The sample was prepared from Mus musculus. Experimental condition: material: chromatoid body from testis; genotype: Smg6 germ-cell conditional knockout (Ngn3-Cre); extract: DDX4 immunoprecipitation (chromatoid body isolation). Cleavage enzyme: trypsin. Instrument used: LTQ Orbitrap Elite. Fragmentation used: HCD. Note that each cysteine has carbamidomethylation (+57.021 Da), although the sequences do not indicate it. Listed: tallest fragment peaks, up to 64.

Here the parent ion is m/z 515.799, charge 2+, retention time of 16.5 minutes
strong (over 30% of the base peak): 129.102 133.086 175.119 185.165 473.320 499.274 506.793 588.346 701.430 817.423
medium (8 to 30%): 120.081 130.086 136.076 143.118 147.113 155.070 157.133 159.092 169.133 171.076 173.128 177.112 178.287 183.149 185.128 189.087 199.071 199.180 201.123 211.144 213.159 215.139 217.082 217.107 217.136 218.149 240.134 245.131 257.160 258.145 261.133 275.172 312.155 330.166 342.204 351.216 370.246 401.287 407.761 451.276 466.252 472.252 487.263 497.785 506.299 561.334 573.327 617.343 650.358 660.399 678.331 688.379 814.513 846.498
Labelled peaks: [(175.12, "y1+"), (473.32, "y4+"), (588.35, "y5+"), (701.43, "y6+"), (351.22, "y6++"), (814.51, "y7+"), (407.76, "y7++"), (451.28, "y8++"), (217.08, "b2+"), (330.17, "b3+"), (199.07, "b2-H2O+"), (312.16, "b3-H2O+"), (189.09, "a2+"), (506.79, "precursor-H2O++"), (342.20, "internal-LID")]
Sequence: ESLIDGIKR, probability 75%; else ESILDGLKR, probability 25%
I/L variants: identical fragment masses.
Measured neutral mass: 1029.583 Da